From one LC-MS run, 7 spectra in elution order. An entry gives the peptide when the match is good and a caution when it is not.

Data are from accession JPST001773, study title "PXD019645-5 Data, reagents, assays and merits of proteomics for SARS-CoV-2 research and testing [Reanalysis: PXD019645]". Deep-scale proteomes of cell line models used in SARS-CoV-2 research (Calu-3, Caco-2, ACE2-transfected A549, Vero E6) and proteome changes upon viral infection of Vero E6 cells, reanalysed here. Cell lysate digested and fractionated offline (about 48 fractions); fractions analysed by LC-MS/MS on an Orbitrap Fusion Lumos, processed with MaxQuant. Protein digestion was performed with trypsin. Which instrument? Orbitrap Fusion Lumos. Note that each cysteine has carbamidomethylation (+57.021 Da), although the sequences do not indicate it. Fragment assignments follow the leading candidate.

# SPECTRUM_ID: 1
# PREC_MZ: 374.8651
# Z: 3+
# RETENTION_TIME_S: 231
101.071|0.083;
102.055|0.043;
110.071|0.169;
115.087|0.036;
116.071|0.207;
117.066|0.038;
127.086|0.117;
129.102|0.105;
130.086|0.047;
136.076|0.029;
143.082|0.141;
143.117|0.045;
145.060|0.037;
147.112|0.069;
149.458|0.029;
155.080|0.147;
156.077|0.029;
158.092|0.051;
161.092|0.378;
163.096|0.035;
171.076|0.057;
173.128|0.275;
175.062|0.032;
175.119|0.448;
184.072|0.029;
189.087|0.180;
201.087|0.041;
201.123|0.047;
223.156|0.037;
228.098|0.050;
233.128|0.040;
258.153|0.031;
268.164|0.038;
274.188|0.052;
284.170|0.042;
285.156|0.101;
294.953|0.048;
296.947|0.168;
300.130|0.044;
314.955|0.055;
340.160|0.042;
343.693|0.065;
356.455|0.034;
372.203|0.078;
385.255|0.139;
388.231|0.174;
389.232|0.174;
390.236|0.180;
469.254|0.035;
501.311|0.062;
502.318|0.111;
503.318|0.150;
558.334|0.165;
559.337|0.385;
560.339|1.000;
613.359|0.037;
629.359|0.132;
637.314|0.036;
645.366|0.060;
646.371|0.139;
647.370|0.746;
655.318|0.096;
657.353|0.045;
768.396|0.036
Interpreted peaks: none
Leading candidate: unidentified

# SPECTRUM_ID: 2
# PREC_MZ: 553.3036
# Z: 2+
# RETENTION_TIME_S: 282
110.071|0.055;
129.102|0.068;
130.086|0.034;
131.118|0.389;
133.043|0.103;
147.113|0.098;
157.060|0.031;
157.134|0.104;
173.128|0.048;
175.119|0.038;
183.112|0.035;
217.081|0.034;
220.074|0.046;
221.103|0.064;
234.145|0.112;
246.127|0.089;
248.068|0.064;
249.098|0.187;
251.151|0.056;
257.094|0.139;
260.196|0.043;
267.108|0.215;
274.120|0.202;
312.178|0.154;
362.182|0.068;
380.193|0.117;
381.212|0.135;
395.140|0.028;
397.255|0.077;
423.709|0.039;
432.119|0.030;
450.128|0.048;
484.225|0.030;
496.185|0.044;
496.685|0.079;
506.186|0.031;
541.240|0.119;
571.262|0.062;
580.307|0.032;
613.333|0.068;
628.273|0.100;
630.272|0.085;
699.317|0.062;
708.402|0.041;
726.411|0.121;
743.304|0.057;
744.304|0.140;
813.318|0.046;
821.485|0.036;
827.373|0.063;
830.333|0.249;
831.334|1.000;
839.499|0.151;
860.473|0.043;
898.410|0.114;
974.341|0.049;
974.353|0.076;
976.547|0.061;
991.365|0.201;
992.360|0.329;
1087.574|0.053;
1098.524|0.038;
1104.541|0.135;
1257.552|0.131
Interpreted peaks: y1 (147.113), y2 (260.196), y6 (726.411), y7 (839.499), y8 (976.547), b2 (267.108), b3 (380.193), b7^2 (423.709), y1-18 (129.102), y1-17 (130.086), y6-18 (708.402), y7-18 (821.485), b2-18 (249.098), b3-18 (362.182), H immonium (110.071)
Leading candidate: EHLHTDILK, moderate
Probable co-eluting peptide: ISEACSLAQQSGDHR, charge 3, m/z 553.59; its peaks: y1 (175.119), y2 (312.178), y4 (484.225), y6 (699.317), y7 (827.373), y8 (898.410), y10 (1098.524)

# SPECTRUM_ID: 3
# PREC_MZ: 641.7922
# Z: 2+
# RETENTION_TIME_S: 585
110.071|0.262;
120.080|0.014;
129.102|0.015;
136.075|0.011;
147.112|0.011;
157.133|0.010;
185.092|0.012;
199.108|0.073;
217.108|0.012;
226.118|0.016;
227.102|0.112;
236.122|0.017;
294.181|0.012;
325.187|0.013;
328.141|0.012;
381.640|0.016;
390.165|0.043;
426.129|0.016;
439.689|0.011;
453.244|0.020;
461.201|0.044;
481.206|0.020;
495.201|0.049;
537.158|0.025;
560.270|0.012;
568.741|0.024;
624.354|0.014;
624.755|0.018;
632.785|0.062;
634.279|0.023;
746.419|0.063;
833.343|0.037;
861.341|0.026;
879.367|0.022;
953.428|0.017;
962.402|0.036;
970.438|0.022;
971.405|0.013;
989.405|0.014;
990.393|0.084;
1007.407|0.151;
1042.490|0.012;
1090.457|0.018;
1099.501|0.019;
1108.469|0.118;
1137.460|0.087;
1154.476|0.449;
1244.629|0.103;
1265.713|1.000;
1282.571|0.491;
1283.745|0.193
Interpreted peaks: none
Leading candidate: unassigned

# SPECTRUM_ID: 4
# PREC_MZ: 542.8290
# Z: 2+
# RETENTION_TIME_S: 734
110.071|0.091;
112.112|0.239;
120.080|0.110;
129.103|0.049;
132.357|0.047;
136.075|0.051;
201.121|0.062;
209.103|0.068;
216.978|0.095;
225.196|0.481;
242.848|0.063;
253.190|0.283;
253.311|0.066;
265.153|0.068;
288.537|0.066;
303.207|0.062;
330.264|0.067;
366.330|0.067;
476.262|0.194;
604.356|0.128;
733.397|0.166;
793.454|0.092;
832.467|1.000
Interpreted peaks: none
Leading candidate: not identified

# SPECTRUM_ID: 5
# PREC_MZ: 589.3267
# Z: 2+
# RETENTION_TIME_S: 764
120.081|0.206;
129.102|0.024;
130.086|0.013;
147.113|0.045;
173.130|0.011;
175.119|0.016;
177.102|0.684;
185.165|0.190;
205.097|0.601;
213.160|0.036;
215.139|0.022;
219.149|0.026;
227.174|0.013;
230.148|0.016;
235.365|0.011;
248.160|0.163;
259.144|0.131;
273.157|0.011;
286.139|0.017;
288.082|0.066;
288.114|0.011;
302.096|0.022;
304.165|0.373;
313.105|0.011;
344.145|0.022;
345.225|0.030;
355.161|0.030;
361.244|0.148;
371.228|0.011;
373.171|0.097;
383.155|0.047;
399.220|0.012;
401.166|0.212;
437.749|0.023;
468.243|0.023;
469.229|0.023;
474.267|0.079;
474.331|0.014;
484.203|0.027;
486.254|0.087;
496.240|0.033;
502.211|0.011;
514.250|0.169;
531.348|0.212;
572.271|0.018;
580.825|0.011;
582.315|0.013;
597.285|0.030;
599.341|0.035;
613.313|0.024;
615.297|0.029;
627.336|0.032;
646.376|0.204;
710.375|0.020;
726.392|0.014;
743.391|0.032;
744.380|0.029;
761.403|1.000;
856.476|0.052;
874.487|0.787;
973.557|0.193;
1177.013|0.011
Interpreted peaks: none
Leading candidate: unassigned

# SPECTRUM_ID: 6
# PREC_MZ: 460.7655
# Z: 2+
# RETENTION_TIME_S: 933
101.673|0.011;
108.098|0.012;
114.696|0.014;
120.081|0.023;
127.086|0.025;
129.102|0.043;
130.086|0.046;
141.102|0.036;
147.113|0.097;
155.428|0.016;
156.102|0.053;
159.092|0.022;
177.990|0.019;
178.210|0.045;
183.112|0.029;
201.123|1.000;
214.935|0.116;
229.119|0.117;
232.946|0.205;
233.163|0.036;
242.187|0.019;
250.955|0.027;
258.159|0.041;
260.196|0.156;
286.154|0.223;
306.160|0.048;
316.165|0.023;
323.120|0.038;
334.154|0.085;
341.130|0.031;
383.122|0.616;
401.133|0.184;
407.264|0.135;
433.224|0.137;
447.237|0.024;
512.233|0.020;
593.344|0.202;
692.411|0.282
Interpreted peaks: y1 (147.113), y2 (260.196), y3 (407.264), y4 (593.344), y5 (692.411), b2 (229.119), y1-18 (129.102), y1-17 (130.086), y2-18 (242.187), a2 (201.123), internal VW-28 (258.159), internal VW (286.154), internal WF-28 (306.160), internal WF (334.154), internal VWF (433.224), internal WFL (447.237), F immonium (120.081), W immonium (159.092)
Leading candidate: DIVWFLK, high
Molecular formula: C47H69N9O10; Bonds covered: 5 of 6; Order taken from the database: D1-I2

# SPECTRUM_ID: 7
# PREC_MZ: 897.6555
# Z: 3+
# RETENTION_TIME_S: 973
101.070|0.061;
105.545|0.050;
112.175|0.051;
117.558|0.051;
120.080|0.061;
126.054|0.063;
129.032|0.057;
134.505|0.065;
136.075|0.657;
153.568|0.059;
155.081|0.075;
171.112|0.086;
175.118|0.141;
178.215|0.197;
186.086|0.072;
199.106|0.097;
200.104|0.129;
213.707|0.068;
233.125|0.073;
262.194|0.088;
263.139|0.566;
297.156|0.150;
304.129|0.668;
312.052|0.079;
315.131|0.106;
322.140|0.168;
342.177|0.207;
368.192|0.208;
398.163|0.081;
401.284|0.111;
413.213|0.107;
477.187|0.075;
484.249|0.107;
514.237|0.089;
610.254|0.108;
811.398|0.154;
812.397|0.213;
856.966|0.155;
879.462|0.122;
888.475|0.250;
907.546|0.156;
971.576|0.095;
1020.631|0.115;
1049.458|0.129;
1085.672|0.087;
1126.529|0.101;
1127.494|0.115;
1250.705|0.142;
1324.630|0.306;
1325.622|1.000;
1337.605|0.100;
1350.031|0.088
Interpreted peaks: none
Leading candidate: not identified